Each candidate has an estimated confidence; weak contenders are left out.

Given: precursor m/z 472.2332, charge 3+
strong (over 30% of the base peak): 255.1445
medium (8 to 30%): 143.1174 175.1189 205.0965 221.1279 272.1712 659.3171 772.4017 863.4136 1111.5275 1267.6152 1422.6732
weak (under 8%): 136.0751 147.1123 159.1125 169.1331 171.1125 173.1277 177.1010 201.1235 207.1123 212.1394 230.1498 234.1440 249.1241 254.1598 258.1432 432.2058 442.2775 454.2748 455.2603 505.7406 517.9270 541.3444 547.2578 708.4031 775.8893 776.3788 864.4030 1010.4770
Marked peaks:
147.1123  y1 +K
776.3788  y6
863.4136  y7 +S
432.2058  y7^2+
1010.4770  y8 +F
505.7406  y8^2+
1111.5275  y9 +T
1267.6152  y11 +GV
205.0965  b2 +FG
258.1432  y2-H2O
547.2578  y9-H2O^2+
177.1010  a2
Top candidate: FGVTFSEQDKEK
Confidence in the match: high, 99%
Modifications: none | Molecular formula: C63H95N15O22 | Monoisotopic mass: 1413.6776 Da | Mass error: +0.1 ppm | Intensity explained: 23% | Source protein: Outer membrane transport energization protein ExbD (Fjoh_0492, A5FMP3) | Precursor neutral mass: 1413.678 Da | Order not fixed by the main ion series: E7-E11

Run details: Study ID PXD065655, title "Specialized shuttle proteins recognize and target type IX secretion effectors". The sample under study is from Flavobacterium johnsoniae. Sample conditions: strain: CJ1827 (streptomycin-resistant derivative of ATCC 17061); material: cell lysate; medium: Casitone Yeast Extract (CYE); extract: anti-GFP co-immunoprecipitation after DSSO cross-linking. Digestion: trypsin. Mass spectrometer used: Q Exactive Plus. These are deconvoluted peaks, so an ion of higher charge, the precursor included, can appear at its 1+ m/z.